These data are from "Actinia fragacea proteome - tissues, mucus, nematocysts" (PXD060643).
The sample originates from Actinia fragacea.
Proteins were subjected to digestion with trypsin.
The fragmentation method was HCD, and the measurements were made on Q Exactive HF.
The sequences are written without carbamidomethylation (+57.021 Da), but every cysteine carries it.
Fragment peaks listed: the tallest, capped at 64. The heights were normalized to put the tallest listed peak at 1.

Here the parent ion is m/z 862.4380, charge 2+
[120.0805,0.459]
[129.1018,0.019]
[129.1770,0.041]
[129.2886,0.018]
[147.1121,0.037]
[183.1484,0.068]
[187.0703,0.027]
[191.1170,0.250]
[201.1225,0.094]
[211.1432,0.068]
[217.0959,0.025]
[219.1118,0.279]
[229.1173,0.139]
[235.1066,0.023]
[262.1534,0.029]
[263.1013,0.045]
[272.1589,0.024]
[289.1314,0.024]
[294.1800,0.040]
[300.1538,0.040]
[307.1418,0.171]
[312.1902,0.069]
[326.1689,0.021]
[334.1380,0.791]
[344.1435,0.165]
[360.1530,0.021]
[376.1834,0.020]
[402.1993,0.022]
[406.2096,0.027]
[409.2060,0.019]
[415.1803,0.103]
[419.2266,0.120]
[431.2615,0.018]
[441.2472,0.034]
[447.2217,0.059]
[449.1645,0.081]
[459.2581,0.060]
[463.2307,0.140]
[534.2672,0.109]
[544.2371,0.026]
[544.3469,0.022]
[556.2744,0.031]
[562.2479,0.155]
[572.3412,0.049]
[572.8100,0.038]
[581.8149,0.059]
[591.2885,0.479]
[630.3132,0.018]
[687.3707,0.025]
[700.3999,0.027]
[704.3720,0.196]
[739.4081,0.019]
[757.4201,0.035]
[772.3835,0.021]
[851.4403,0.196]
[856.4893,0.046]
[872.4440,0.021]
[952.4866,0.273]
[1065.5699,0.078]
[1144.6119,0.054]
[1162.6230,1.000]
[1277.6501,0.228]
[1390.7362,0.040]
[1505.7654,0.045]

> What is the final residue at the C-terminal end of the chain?
K, that is, lysine.

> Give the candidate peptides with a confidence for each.
FADLN(deam)PLTFIGAGVCK
How sure: 99%

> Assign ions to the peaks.
m/z 147.1121: y1
m/z 307.1418: y2
m/z 406.2096: y3
m/z 463.2307: y4
m/z 534.2672: y5
m/z 591.2885: y6
m/z 704.3720: y7
m/z 851.4403: y8
m/z 952.4866: y9
m/z 1065.5699: y10
m/z 1162.6230: y11
m/z 581.8149: y11 2+
m/z 1277.6501: y12
m/z 1390.7362: y13
m/z 1505.7654: y14
m/z 219.1118: b2
m/z 334.1380: b3
m/z 447.2217: b4
m/z 562.2479: b5
m/z 772.3835: b7
m/z 129.1018: y1-H2O
m/z 289.1314: y2-H2O
m/z 1144.6119: y11-H2O
m/z 572.8100: y11-H2O 2+
m/z 544.2371: b5-H2O
m/z 191.1170: a2
m/z 419.2266: a4
m/z 183.1484: PL-CO internal
m/z 187.0703: AD internal
m/z 201.1225: DL-CO internal
m/z 211.1432: PL internal
m/z 229.1173: DL internal
m/z 294.1800: PLT-H2O internal
m/z 300.1538: ADL internal
m/z 312.1902: PLT internal
m/z 326.1689: LN(deam)P internal
m/z 344.1435: DLN(deam) internal
m/z 415.1803: ADLN(deam) internal
m/z 459.2581: PLTF internal
m/z 572.3412: PLTFI internal
m/z 120.0805: Imm-F

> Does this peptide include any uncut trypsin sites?
No.